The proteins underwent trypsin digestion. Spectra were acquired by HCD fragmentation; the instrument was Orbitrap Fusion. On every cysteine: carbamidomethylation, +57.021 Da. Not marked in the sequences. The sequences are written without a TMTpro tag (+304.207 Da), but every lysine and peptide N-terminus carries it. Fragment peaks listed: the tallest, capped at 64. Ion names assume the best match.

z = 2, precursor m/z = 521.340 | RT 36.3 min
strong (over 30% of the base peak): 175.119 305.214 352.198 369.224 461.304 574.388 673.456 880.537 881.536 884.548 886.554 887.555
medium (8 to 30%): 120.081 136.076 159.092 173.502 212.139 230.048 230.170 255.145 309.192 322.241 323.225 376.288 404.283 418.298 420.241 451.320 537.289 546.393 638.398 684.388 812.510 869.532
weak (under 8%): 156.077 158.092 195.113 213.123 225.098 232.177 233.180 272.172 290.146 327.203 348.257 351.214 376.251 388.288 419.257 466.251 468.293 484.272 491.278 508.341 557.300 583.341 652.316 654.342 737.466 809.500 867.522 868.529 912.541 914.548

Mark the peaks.
y1	175.119
y2	272.172
y3	369.224
y4	468.293
y6	638.398
b1	404.283
b2	461.304
b3	574.388
b4	673.456
y1-NH3	158.092
y2-NH3	255.145
y3-H2O	351.214
y3-NH3	352.198
a1	376.288
a3	546.393
intact tag	305.214

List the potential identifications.
VGIVPPR [98%]

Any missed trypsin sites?
No.

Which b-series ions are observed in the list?
b1, b2, b3 and b4.